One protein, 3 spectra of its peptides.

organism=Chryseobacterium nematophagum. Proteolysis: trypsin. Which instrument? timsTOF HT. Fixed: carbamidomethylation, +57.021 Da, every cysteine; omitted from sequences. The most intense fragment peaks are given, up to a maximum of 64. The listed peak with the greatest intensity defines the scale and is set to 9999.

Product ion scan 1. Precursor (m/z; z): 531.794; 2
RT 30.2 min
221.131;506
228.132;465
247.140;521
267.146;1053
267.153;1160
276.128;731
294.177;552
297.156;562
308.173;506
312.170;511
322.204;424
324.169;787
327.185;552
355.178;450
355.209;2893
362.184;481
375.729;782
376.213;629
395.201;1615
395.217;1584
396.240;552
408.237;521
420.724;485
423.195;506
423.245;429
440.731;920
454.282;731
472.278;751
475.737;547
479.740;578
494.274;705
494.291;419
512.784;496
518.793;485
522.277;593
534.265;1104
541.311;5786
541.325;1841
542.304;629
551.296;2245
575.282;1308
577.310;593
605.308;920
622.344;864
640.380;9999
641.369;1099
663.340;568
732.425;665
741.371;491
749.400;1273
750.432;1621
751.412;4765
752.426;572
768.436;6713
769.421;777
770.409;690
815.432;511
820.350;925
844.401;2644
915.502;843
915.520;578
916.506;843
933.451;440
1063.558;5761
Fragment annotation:
y3 +HAK: 355.209
y4 +V: 454.282
y5 +S: 541.311
y6 +V: 640.380
y7 +Q: 768.436
y8 +F: 915.502
b3 +FFQ: 423.195
b4 +V: 522.277
y7-18: 750.432
y7-17: 751.412
y7-17^2: 376.213
a2: 267.146
a3: 395.201
a4: 494.274
internal-VHA: 308.173
internal-SVH: 324.169
y8+i: 916.506
Best match: FFQVSVHAK
Est. probability: 99%

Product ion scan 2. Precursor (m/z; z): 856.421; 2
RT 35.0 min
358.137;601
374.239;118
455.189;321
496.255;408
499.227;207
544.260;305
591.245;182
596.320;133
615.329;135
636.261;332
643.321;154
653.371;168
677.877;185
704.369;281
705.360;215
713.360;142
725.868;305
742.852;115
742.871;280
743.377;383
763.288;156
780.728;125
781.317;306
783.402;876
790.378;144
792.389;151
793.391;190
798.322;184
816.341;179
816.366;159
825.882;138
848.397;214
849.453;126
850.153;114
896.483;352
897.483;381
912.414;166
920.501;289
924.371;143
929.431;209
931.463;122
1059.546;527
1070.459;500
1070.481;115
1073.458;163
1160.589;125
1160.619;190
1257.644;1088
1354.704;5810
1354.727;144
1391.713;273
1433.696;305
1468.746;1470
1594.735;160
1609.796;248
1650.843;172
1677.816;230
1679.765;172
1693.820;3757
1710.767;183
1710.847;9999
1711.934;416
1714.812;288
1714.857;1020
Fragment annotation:
y4: 496.255
y7 +STV: 783.402
y8 +I: 896.483
y9 +Y: 1059.546
y10 +T: 1160.589
y11 +P: 1257.644
y12 +P: 1354.704
y13 +N: 1468.746
y14^2 +D: 792.389
b3 +QDN: 358.137
b4 +P: 455.189
b7 +PTY: 816.341
b8 +I: 929.431
y13-18^2: 725.868
b6-17: 636.261
b8-17: 912.414
y8+i: 897.483
Best match: QDNPPTYISTVTYGR
Est. probability: 99%

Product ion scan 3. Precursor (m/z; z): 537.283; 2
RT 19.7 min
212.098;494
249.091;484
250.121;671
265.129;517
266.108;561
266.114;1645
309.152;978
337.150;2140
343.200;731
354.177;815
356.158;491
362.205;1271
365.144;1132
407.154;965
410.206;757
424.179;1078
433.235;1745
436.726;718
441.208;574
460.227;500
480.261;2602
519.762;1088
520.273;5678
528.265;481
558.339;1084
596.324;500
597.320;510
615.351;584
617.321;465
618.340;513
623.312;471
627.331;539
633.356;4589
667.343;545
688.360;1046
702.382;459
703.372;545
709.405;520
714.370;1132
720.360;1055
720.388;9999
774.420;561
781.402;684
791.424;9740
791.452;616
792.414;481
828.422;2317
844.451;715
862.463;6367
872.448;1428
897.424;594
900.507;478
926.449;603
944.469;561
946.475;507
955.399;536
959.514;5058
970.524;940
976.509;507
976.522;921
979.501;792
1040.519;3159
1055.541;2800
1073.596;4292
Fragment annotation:
y3 +SQK: 362.205
y4 +A: 433.235
y5 +S: 520.273
y6 +I: 633.356
y7 +S: 720.388
y8 +A: 791.424
y9 +A: 862.463
y10 +P: 959.514
y10^2: 480.261
b4: 354.177
b5 +S: 441.208
y6-18: 615.351
y7-18: 702.382
y9-18: 844.451
b3-18: 265.129
b3-17: 266.114
b4-17: 337.150
b5-17: 424.179
b7-18: 623.312
internal-AASI: 343.200
Best match: NPAASISASQK
Est. probability: 99%

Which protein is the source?
Thiol-activated cytolysin (D1631_06400, A0A3M7L8Z7).

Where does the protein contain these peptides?
FFQVSVHAK (221-229), QDNPPTYISTVTYGR (254-268), NPAASISASQK (293-303).

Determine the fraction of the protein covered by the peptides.
Residues covered: 35; residues in the protein: 537; coverage: 7%.